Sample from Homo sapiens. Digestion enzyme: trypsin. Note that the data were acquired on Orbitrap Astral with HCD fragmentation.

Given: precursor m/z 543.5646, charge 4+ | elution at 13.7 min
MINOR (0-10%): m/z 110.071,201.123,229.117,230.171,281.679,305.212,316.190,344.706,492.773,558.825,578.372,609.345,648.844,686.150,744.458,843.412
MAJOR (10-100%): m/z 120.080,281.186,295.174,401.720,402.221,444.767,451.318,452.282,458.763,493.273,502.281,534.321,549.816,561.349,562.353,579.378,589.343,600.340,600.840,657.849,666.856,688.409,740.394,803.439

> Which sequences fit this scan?
(tmtpro)-FHVDISLTDFIQK(tmtpro) [confident, 99%]

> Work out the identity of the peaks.
451.318 [y1] | 579.378 [y2] | 452.282 [b1] | 589.343 [b2] | 295.174 [b2++] | 688.409 [b3] | 344.706 [b3++] | 803.439 [b4] | 402.221 [b4++] | 458.763 [b5++] | 502.281 [b6++] | 558.825 [b7++] | 609.345 [b8++] | 666.856 [b9++] | 740.394 [b10++] | 562.353 [y2-NH3] | 281.679 [y2-NH3++] | 493.273 [b6-H2O++] | 549.816 [b7-H2O++] | 600.340 [b8-H2O++] | 657.849 [b9-H2O++] | 561.349 [a2] | 201.123 [internal IS] | 229.117 [internal DI] | 110.071 [imm(H)] | 120.080 [imm(F)] | 305.212 [tag ion] | 600.840 [b8-H2O++ iso1]

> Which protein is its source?
Lysine--tRNA ligase (KARS1, Q15046), residues 99 to 111.

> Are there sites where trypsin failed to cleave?
No missed sites.

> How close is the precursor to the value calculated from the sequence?
The error is +0.4 ppm relative to the theoretical m/z of 543.5644.

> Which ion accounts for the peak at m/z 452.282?
m/z 452.282 is due to b1, that is, the first residue (F), charge 1+.